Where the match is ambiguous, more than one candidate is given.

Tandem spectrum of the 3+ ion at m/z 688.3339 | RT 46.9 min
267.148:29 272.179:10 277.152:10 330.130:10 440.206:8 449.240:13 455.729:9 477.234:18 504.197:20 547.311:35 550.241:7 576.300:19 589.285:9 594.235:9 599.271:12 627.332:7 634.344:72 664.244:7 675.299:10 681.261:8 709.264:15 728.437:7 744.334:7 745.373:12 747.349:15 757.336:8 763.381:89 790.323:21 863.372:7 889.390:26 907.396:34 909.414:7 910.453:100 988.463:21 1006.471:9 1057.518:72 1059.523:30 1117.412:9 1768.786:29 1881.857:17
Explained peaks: y8 (910.453), y7 (763.381), y6 (634.344), y9 (1057.518), y5 (547.311), b8 (907.396), b8-H2O (889.390), b9-H2O (988.463), b5 (576.300), b4 (477.234), a4 (449.240), y7-H2O (745.373), internal VDD (330.130), b9 (1006.471), y8²⁺ (455.729), y13²⁺ (744.334)
First choice: VVDYVDDTVFFESGETIK
Confidence: 0.90
Also possible: -
PTMs: none
Molecular formula: C94H139N19O33
Monoisotopic mass: 2061.9783 Da
Error: +0.8 ppm
Bond coverage: 8 of 17
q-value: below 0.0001
Residues whose order the peaks leave open: V1-Y4, D6-T8, G14-K18

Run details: The sample originates from Flavobacterium johnsoniae. The proteins had been digested by trypsin. Mass spectrometer: timsTOF Pro.